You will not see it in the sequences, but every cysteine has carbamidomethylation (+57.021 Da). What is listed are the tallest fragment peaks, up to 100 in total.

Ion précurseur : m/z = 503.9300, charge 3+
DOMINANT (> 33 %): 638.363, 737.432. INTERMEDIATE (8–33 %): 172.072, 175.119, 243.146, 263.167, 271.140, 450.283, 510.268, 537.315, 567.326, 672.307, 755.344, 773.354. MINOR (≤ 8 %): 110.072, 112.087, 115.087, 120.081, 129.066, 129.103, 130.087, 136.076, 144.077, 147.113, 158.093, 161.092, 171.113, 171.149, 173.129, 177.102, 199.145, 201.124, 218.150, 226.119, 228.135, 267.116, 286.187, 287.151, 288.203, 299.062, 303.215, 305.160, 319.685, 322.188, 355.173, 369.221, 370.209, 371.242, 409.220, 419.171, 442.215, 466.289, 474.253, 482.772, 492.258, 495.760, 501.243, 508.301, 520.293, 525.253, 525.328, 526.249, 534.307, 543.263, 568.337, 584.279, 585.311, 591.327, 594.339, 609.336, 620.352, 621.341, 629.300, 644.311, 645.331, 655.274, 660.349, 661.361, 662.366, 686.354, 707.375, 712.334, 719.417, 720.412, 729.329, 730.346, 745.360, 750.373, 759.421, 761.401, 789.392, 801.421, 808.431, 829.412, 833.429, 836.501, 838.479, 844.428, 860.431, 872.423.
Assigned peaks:
147.113 y1
303.215 y2
450.283 y3
537.315 y4
638.363 y5
319.685 y5++
737.432 y6
369.221 y6++
838.479 y7
172.072 b2
442.215 b4
543.263 b5
672.307 b6
773.354 b7
872.423 b8
129.103 y1-H2O
130.087 y1-NH3
286.187 y2-NH3
520.293 y4-NH3
620.352 y5-H2O
621.341 y5-NH3
719.417 y6-H2O
525.253 b5-H2O
655.274 b6-NH3
755.344 b7-H2O
144.077 a2
644.311 a6
745.360 a7
844.428 a8
173.129 internal TV-CO
201.124 internal TV
492.258 internal TSFR
501.243 internal NRTE
112.087 immonium R-NH3
120.081 immonium F
Proposed peptide: [Carbamyl]-GANRTETVTSFRK [99%]
Chemical formula: C62H104N22O22 | Error: -0.9 ppm | Matched intensity: 57% | Taxon: Homo sapiens | Residues the ladder does not order: G1-A2, N3-R4

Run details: The sample derives from Homo sapiens. Sample details: strain: HEK293T; material: cells; method: Q Exactive, data-dependent MS/MS. Digest: trypsin. Tandem mass spectra were obtained by HCD.